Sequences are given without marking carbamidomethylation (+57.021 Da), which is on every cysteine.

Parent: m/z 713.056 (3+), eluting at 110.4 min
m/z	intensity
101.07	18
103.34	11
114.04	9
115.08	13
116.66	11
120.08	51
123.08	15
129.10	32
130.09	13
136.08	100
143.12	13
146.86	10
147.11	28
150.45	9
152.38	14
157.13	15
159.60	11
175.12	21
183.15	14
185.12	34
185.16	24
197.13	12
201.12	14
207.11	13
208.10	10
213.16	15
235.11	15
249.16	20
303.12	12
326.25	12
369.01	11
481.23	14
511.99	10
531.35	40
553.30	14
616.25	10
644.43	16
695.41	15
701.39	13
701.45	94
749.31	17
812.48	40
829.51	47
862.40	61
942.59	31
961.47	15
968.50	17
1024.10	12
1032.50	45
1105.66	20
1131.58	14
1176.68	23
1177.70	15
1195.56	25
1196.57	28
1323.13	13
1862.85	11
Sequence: GKTEM(+15.99)DALVAYLQGLGTIIK
Chance of being right: 0.99
Also possible: none close
Mods: oxidation on M5 | Chemical formula: C95H161N23O30S | Calculated monoisotopic mass: 2136.1500 Da | Bond coverage: 10 of 19 | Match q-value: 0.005 | Neutral mass: 2136.146 Da | Order taken from the database: G1-A7, G16-I19
Identified fragments:
* 101.07 = immonium Q
* 129.10 = y1-18
* 130.09 = y1-17
* 136.08 = immonium Y
* 147.11 = y1
* 185.16 = internal-LV-28
* 207.11 = internal-AY-28
* 213.16 = internal-LV
* 235.11 = internal-AY
* 481.23 = b9(2+)
* 531.35 = y5
* 644.43 = y6
* 701.45 = y7
* 749.31 = b7
* 812.48 = y8-17
* 829.51 = y8
* 862.40 = b8
* 942.59 = y9
* 961.47 = b9
* 968.50 = b10-64
* 1032.50 = b10
* 1105.66 = y10
* 1195.56 = b11

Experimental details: The enzyme used for digestion was trypsin. MS/MS acquired on Q Exactive HF.